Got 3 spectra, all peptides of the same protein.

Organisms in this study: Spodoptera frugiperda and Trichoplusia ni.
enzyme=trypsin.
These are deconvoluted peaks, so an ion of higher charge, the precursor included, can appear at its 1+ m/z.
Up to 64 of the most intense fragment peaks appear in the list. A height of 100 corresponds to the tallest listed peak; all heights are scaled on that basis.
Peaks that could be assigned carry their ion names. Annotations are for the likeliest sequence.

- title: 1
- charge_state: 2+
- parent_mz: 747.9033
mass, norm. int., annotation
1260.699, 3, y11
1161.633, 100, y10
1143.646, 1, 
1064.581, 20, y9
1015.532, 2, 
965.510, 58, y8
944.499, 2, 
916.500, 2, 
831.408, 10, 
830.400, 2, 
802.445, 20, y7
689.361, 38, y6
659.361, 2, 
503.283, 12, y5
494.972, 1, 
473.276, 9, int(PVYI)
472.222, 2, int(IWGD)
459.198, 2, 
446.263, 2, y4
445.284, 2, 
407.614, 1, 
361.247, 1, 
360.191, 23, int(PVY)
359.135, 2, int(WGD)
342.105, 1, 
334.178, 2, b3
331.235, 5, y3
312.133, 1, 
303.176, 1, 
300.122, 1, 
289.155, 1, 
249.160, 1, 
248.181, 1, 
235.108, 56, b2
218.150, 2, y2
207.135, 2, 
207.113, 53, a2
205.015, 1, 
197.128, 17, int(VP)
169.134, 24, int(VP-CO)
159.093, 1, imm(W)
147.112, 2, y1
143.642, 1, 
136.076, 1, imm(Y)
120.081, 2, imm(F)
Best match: SFVPVYIWGDLAK
Posterior probability: 0.99

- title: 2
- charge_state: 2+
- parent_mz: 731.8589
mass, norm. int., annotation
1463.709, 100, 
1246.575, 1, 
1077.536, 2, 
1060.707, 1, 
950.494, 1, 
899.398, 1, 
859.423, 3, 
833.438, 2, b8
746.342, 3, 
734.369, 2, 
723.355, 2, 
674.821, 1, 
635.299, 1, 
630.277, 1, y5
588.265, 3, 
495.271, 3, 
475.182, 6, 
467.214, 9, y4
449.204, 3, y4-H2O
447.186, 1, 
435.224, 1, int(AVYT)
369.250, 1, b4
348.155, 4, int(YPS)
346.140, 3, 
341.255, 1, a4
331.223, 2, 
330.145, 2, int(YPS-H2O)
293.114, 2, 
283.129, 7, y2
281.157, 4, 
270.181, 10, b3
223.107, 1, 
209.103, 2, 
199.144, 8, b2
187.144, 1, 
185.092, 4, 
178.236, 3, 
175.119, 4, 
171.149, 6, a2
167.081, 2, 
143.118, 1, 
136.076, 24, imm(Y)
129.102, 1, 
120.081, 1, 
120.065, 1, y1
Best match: VVAVYTAEYPSYT
Posterior probability: 0.99

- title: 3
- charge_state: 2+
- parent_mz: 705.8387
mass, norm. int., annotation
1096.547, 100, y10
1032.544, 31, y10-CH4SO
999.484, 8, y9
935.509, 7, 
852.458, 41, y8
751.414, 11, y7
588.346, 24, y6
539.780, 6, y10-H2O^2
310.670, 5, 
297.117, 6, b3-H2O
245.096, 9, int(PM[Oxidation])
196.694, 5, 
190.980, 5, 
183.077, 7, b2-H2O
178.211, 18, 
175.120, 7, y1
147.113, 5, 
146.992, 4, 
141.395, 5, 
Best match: EANPM[Oxidation]TYGVSGLR
Posterior probability: 0.95

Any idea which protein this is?
V-type proton ATPase subunit S1 (LOC113505484, A0A7E5WTY8, Trichoplusia ni).

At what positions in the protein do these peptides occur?
SFVPVYIWGDLAK (21-33), VVAVYTAEYPSYT (182-194), EANPMTYGVSGLR (207-219).

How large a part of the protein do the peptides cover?
10% (39 of 399 residues).